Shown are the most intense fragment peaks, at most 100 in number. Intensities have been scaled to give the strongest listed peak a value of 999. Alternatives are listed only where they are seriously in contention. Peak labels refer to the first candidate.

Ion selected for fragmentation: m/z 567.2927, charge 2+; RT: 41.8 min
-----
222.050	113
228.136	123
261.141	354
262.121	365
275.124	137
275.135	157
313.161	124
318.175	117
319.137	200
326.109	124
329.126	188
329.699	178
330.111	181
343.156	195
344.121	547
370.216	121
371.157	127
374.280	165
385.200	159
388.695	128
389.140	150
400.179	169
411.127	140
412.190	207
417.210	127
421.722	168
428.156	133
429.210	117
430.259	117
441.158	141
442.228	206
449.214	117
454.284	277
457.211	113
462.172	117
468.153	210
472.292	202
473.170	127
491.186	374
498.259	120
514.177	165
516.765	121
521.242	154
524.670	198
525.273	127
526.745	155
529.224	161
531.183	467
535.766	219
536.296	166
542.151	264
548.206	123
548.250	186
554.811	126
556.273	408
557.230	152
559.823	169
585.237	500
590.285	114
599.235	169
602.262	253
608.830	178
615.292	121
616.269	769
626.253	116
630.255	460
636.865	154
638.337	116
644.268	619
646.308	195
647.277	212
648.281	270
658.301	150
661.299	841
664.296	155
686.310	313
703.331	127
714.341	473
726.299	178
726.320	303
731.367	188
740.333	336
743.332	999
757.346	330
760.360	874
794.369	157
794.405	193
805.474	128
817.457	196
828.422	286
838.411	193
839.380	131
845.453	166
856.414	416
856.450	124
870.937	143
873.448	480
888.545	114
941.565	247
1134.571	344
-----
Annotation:
  261.141 y2 +IE
  442.228 b4
  556.273 b5 +N
  703.331 b6 +F
  760.360 b7 +G
  873.448 b8 +I
  686.310 b6-17
  743.332 b7-17
  856.414 b8-17
  845.453 a8
Best candidate: VINDNFGIIE
Posterior probability: 0.98
Other possibilities: -
Modified residues: none | Chemical formula: C51H80N12O17 | Monoisotopic mass: 1132.5764 Da | Intensity explained: 19% | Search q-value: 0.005 | Neutral mass: 1132.571 Da | Specificity: one end was not made by the enzyme | Order not shown by the fragments: V1-D4, I9-E10

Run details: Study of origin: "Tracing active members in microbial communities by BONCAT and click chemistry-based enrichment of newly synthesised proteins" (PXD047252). Organisms in this study: Saccharomyces cerevisiae and Escherichia coli str. K-12 substr. W3110. Sample details: extract: newly synthesised protein eluate (amino acid-blocked streptavidin beads). Peptides were generated by digestion with trypsin. Source instrument: Bruker Daltonics timsTOF series.